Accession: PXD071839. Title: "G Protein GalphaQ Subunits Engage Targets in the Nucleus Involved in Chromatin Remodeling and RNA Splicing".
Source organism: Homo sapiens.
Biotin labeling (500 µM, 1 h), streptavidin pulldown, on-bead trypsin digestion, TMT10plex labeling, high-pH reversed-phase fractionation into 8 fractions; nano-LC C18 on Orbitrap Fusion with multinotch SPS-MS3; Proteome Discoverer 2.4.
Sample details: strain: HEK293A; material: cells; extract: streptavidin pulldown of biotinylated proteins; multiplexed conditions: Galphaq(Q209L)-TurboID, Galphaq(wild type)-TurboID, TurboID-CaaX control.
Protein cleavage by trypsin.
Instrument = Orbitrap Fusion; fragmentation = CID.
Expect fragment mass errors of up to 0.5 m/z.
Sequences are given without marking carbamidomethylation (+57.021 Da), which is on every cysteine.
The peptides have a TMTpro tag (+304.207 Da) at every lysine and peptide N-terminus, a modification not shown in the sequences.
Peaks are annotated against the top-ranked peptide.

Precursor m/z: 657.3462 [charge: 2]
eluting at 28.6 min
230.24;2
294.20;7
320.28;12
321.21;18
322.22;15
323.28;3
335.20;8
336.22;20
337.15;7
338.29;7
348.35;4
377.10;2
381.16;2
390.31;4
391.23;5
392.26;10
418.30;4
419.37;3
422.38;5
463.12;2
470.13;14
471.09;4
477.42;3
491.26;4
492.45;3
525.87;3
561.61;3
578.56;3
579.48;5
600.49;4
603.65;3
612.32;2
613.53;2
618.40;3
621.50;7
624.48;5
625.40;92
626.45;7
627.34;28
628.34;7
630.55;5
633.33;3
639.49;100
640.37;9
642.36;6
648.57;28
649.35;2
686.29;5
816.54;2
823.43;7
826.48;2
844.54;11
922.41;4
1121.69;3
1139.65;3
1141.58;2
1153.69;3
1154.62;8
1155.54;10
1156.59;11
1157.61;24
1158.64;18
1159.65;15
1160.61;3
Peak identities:
y4	470.13
y6 +SE	686.29
y7 +H	823.43
y8 +V	922.41
b1 +S	392.26
b3 +VH	628.34
b5 +SE	844.54
b8 +HSA	1139.65
b5-H2O	826.48
a3	600.49
p-H2O(2+)	648.57
y4 iso1	471.09
Plausible peptides:
  SVHSEHSAR (90%)
Chemical formula: C48[13C]7H89N17[15N]2O18
Calculated mass: 1312.6809 Da
Explained intensity: 16%
Bond coverage: 5 of 8
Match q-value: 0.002
Protein match: Protein transport protein Sec16A (SEC16A, O15027)